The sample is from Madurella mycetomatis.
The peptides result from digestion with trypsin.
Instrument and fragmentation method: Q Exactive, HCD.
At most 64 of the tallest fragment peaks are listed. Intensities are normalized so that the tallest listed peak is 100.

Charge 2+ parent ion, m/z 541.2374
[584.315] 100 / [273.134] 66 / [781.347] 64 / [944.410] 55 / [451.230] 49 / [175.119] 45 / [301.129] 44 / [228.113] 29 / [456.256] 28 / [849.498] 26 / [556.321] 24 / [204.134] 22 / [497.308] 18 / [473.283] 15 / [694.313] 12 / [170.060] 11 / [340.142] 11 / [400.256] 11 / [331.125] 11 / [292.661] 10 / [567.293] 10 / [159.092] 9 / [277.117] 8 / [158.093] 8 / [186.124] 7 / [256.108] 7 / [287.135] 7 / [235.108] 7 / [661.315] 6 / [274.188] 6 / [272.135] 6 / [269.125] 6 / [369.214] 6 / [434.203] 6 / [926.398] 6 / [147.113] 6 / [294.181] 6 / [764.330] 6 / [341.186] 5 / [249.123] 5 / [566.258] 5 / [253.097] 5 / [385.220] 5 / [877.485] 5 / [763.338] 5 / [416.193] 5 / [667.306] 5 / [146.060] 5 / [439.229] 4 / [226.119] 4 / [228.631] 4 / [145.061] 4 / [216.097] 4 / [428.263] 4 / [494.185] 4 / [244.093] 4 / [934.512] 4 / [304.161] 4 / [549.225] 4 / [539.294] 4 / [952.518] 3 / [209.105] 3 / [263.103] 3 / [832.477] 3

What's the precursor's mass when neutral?
Computed: 1080.460 Da. Method: (m/z − 1.00728) × 2.

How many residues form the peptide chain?
Residues: 9.

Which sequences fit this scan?
HYSGADFER 0.99

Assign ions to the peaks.
y1+ at 175.119, y2+ at 304.161, y3+ at 451.230, y4+ at 566.258, y6+ at 694.313, y7+ at 781.347, y8+ at 944.410, b2+ at 301.129, y1-NH3+ at 158.093, y2-NH3+ at 287.135, y3-NH3+ at 434.203, y4-NH3+ at 549.225, y7-H2O+ at 763.338, y8-H2O+ at 926.398, a2+ at 273.134, int(SG) at 145.061, int(SGA) at 216.097, int(DF-CO) at 235.108, int(GAD) at 244.093, int(FE-CO) at 249.123, int(DF) at 263.103, int(FE) at 277.117, int(SGAD) at 331.125